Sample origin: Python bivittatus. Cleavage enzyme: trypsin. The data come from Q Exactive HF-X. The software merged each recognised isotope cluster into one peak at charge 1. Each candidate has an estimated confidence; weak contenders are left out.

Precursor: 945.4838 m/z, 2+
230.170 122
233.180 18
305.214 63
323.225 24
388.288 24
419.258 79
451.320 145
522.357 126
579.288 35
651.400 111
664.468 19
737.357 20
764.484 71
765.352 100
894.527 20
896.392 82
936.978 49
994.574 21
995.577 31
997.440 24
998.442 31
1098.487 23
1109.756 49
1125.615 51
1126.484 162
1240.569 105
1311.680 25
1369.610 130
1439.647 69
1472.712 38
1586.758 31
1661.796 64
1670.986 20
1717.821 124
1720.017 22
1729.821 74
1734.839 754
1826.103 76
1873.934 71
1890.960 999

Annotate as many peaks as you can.
451.320	y1
522.357	y2
651.400	y3
764.484	y4
994.574	y6
1125.615	y7
1311.680	y9
419.258	b1
579.288	b2
765.352	b4
896.392	b5
997.440	b6
1126.484	b7
1439.647	b10
737.357	a4
1098.487	a7
936.978	parent-NH3++
305.214	cleaved tag

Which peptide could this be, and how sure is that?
{"(+304.21)-NC(+57.02)GEMTEIEAK(+304.21)": 0.99}